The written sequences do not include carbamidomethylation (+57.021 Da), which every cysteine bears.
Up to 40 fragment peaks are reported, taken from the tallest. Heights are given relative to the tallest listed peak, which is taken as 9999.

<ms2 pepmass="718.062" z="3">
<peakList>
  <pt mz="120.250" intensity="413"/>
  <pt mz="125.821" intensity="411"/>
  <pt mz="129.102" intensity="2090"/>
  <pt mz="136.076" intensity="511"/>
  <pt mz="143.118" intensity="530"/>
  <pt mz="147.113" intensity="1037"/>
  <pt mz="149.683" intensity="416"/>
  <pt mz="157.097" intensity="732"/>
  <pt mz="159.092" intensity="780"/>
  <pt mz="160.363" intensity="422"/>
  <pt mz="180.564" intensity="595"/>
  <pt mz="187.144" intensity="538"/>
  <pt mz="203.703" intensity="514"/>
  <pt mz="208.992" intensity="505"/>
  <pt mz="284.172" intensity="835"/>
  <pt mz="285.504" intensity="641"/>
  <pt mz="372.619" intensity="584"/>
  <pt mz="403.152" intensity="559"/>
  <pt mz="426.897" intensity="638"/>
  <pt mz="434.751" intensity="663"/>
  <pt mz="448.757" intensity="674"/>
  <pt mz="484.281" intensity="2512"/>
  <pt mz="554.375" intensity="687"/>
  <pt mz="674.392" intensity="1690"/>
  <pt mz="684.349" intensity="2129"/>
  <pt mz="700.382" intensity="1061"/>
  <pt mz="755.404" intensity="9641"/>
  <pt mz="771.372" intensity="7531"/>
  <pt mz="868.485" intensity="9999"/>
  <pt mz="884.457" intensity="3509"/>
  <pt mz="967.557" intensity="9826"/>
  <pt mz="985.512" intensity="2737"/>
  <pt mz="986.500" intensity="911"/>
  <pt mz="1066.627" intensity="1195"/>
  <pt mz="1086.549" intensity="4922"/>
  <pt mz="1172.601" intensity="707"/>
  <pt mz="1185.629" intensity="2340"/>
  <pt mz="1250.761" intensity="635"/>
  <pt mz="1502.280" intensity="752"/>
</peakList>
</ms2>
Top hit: RIIEGADIVVTTLSSAQNHK
How sure: 0.99
Calculated mass: 2151.1648 Da; Explained intensity: 79%; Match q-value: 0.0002; Measured neutral mass: 2151.164 Da
Fragment ions: {"129.102": "y1-H2O", "147.113": "y1", "284.172": "y2", "434.751": "b8²⁺", "484.281": "b9²⁺", "684.349": "y6", "755.404": "b7", "771.372": "y7", "868.485": "b8", "884.457": "y8", "967.557": "b9", "985.512": "y9", "1066.627": "b10", "1086.549": "y10", "1185.629": "y11"}

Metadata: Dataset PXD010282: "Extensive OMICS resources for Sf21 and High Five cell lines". Species in the dataset: Spodoptera frugiperda and Trichoplusia ni. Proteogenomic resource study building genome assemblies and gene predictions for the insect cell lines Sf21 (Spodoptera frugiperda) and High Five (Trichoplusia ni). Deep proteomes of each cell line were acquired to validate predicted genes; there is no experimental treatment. Sample conditions: strain: High Five; material: cells; extract: tryptic peptides, high pH reversed-phase prefractionated; method: MaxQuant Andromeda peak list, HCD FTMS. Digestion enzyme: trypsin. Charge deconvolution was applied to those fragments whose charge was readable.